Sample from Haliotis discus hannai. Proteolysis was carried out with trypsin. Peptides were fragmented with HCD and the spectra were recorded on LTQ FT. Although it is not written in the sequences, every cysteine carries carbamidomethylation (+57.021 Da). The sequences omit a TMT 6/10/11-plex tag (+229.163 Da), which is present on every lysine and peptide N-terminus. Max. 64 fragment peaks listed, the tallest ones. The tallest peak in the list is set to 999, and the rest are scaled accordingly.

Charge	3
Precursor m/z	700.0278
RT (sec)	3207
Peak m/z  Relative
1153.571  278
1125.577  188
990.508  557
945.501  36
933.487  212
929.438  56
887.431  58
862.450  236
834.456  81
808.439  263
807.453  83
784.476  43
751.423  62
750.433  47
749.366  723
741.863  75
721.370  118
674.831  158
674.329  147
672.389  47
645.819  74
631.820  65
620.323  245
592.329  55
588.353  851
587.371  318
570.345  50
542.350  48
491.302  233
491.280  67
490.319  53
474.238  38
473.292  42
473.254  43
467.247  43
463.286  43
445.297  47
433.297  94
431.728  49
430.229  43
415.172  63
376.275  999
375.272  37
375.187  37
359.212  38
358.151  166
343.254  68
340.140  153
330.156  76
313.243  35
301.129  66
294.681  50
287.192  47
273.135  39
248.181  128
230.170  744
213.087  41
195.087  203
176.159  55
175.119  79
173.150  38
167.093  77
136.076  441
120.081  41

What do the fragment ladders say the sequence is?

Precursor neutral mass is 2097.062 Da (m/z 700.0278, charge state 3+).

y ions in order from the C-terminus, measured from water plus a proton (19.018):
y1 376.275: +357.257 = K(+229.16)
y2 491.302: +115.027 = perhaps D
y3 588.353: +97.051 = P
y4 751.423: +163.070 = Y
y5 808.439: +57.016 = G
y6 945.501: +137.062 = H
Gap between the last y ion and the whole peptide (MH+): 1152.57 = residues left unassigned

b series read N-terminus first; origin at a proton (1.007):
b1 287.192: +286.185 = G with the terminal +229.16
b3 491.280: +204.088 = a gap consistent with F + G
b4 620.323: +129.043 = E
b5 749.366: +129.043 = E
b6 862.450: +113.084 = L/I
b7 933.487: +71.037 = A
b8 990.508: +57.021 = G
b9 1153.571: +163.063 = Y

Partial sequence: G[gap 204.088]EELAGYHGYP[gap 115.027]K. L is written for L/I.

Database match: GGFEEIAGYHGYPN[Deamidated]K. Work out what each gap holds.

204.088: GF, 204.090 by calculation
115.027: N[Deamidated], 115.027 by calculation
Peptide mass: 2097.057 Da (calculated).

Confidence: almost certain, 98%
What each peak is:
- imm. F, 120.08
- imm. Y, 136.08
- internal HG-CO, 167.09
- internal HG, 195.09
- internal PN[Deamidated], 213.09
- intact tag, 230.17
- internal YH-CO, 273.14
- b(1), 287.19
- y(3)++, 294.68
- internal YH, 301.13
- internal GYH, 358.15
- y(1), 376.28
- internal GYHG, 415.17
- a(3), 463.29
- y(6)++, 473.25
- y(2)-H2O, 473.29
- b(3), 491.28
- y(2), 491.30
- y(3)-H2O, 570.35
- y(3), 588.35
- a(4), 592.33
- b(4), 620.32
- b(10)++, 645.82
- b(11)++, 674.33
- b(11)++ M+1, 674.83
- a(5), 721.37
- b(5), 749.37
- y(4), 751.42
- y(5), 808.44
- a(6), 834.46
- b(6), 862.45
- b(7), 933.49
- y(6), 945.50
- b(8), 990.51
- a(9), 1125.58
- b(9), 1153.57